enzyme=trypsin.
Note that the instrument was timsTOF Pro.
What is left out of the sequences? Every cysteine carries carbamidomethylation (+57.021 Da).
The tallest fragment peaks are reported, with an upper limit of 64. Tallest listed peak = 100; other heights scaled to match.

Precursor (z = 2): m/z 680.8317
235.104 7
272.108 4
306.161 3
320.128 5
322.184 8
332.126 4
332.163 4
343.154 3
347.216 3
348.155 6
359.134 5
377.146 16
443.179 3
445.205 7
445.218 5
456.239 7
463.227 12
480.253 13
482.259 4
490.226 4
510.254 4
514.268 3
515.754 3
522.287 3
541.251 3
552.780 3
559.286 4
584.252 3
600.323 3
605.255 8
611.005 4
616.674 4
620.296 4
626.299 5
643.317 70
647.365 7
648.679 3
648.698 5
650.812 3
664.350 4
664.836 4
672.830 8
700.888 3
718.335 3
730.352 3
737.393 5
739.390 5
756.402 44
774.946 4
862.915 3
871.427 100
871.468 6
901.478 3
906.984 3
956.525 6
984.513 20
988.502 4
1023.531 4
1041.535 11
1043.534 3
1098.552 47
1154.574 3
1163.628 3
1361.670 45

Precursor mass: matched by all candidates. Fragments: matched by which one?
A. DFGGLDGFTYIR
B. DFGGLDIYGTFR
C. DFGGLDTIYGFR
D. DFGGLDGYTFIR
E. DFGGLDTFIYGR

Answer: B (DFGGLDIYGTFR).

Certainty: almost certain
Ions assigned:
y2 322.18
y4 480.25
y5 643.32
y6 756.40
y7 871.43
y8 984.51
y9 1041.54
y10 1098.55
b3 320.13
b4 377.15
b5 490.23
b6 605.26
b7 718.34
y4-NH3 463.23
y5-NH3 626.30
y9-H2O 1023.53
b4-H2O 359.13
a2 235.10